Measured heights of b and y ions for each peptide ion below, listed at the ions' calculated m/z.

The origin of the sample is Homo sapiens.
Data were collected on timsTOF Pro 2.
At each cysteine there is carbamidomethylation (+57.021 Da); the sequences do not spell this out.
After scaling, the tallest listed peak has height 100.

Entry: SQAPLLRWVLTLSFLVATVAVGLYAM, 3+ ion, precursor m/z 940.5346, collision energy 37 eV
[384.1588,14.5] [y3]
[526.3060,30.3] [b9 2+]
[582.8480,77.6] [b10 2+]
[653.3327,15.8] [y6]
[689.9139,31.6] [b12 2+]
[766.4570,34.2] [b7]
[823.4382,35.5] [y8]
[863.5062,76.3] [b15 2+]
[913.0403,17.1] [b16 2+]
[924.4859,13.2] [y9]
[948.5589,14.5] [b17 2+]
[995.5230,44.7] [y10]
[1051.6047,26.3] [b9]
[1133.6697,71.0] [b21 2+]
[1162.1804,13.2] [b22 2+]
[1265.7365,13.2] [b11]
[1300.2542,100.0] [b24 2+]
[1335.7727,14.5] [b25 2+]
[1465.8525,30.3] [b13]
[1655.9077,14.5] [y16]

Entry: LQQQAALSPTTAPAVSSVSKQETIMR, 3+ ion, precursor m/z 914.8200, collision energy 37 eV
[242.1499,30.6] [b2]
[370.2085,42.9] [b3]
[419.2435,21.2] [y3]
[498.2671,21.2] [b4]
[569.3042,28.2] [b5]
[589.8135,13.5] [y10 2+]
[633.3295,27.6] [y11 2+]
[640.3413,35.9] [b6]
[753.4254,23.5] [b7]
[840.4574,5.9] [b8]
[852.9511,15.3] [y16 2+]
[903.4749,5.9] [y17 2+]
[952.0013,61.8] [y18 2+]
[992.5193,5.9] [y8]
[995.5173,100.0] [y19 2+]
[1038.5579,5.9] [b10]
[1052.0593,56.5] [y20 2+]
[1087.5779,12.9] [y21 2+]
[1123.0964,44.1] [y22 2+]
[1187.1257,40.6] [y23 2+]
[1251.1550,12.9] [y24 2+]
[1532.8101,6.5] [y14]

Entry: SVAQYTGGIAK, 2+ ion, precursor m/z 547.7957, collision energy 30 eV
[386.2034,32.1] [b4]
[445.2769,16.1] [y5]
[546.3246,39.5] [y6]
[709.3879,13.6] [y7]
[837.4465,12.3] [y8]
[908.4836,100.0] [y9]

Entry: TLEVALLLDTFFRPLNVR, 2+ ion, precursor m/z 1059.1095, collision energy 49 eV
[388.2303,54.2] [y3]
[514.2872,16.9] [b5]
[598.3671,100.0] [y5]
[627.3712,18.6] [b6]
[740.4553,54.2] [b7]
[1264.6797,50.8] [y10]

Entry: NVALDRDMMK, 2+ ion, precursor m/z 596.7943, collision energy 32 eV
[285.1557,49.0] [b3]
[680.3218,73.5] [y5]
[784.3948,24.5] [b7]
[795.3488,41.8] [y6]
[908.4329,30.6] [y7]
[915.4353,39.8] [b8]
[979.4700,100.0] [y8]
[1046.4757,25.5] [b9]
[1078.5383,32.6] [y9]

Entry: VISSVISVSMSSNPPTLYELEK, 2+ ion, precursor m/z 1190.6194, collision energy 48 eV
[387.2238,43.6] [b4]
[389.2395,96.4] [y3]
[486.2922,70.9] [b5]
[518.2820,45.5] [y4]
[599.3763,81.8] [b6]
[681.3454,36.4] [y5]
[992.5299,23.6] [y8]
[1003.5493,100.0] [b10]
[1089.5826,43.6] [y9]
[1090.5813,74.6] [b11]
[1203.6256,18.2] [y10]
[1290.6576,18.2] [y11]
[1291.6562,38.2] [b13]
[1377.6897,76.4] [y12]
[1508.7301,27.3] [y13]
[1595.7622,20.0] [y14]
[1694.8306,43.6] [y15]

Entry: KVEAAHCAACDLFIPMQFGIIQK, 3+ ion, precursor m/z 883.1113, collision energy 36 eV
[275.1714,75.8] [y2]
[388.2554,69.7] [y3]
[469.7293,56.1] [b9 2+]
[501.3395,37.9] [y4]
[531.2943,15.1] [y9 2+]
[587.8363,71.2] [y10 2+]
[607.2581,72.7] [b11 2+]
[636.3464,16.7] [b6]
[663.8001,15.1] [b12 2+]
[705.4294,15.1] [y6]
[737.3343,16.7] [b13 2+]
[793.8763,83.3] [b14 2+]
[833.4880,15.1] [y7]
[964.5284,37.9] [y8]
[1045.4865,15.1] [b18 2+]
[1061.5812,98.5] [y9]
[1098.4819,16.7] [b10]
[1174.6653,63.6] [y10]
[1187.0813,100.0] [b21 2+]
[1213.5089,16.7] [b11]
[1321.7336,30.3] [y11]
[1326.5929,21.2] [b12]
[1434.8177,18.2] [y12]
[1473.6614,31.8] [b13]
[1586.7454,54.5] [b14]

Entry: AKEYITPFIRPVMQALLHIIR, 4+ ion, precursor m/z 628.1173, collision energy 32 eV
[329.1819,44.0] [b3]
[538.3460,92.0] [y4]
[651.4301,46.0] [y5]
[764.5141,100.0] [y6]
[835.5512,44.0] [y7]
[854.0162,74.0] [y14 2+]
[902.5425,20.0] [y15 2+]
[930.0161,74.0] [b16 2+]
[953.0664,46.0] [y16 2+]
[1094.6503,70.0] [y9]

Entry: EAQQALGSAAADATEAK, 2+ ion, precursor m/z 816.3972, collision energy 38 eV
[329.1456,54.7] [b3]
[347.1925,33.3] [y3]
[448.2402,18.7] [y4]
[457.2041,58.6] [b4]
[519.2773,16.0] [y5]
[528.2413,100.0] [b5]
[634.3043,14.7] [y6]
[641.3253,100.0] [b6]
[698.3468,32.0] [b7]
[705.3414,13.3] [y7]
[776.3785,33.3] [y8]
[785.3788,13.3] [b8]
[847.4156,29.3] [y9]
[927.4531,37.3] [b10]
[934.4476,69.3] [y10]
[991.4691,88.0] [y11]
[1104.5531,74.7] [y12]
[1175.5902,54.7] [y13]
[1303.6488,76.0] [y14]